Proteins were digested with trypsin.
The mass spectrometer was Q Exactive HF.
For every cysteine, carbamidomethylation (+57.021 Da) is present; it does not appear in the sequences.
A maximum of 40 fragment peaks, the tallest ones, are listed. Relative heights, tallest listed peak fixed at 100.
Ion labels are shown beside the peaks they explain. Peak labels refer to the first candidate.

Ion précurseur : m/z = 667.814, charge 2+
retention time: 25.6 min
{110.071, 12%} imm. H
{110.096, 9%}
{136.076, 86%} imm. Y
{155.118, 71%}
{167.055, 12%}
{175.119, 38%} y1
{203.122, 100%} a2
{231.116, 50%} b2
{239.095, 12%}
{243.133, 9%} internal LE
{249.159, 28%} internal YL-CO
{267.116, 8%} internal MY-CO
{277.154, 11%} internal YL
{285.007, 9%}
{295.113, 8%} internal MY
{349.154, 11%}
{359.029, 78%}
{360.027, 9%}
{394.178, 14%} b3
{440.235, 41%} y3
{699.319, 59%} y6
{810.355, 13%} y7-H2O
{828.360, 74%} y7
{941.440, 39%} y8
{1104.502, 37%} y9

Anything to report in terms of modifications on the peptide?
No, nothing to report.

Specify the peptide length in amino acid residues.
Its length is 11 residues.

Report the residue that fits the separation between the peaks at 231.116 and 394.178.
With a residue mass of 163.063, tyrosine (Y) matches the gap of 163.062.

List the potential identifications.
VMYLEGSDQHR 99%

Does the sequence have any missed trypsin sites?
There are none.

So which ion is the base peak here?
m/z: 203.122 | Ion: a2 | Description: the first 2 residues (VM), charge 1+, minus CO

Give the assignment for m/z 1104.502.
The ion y9 accounts for m/z 1104.502: the last 9 residues (YLEGSDQHR), charge 1+.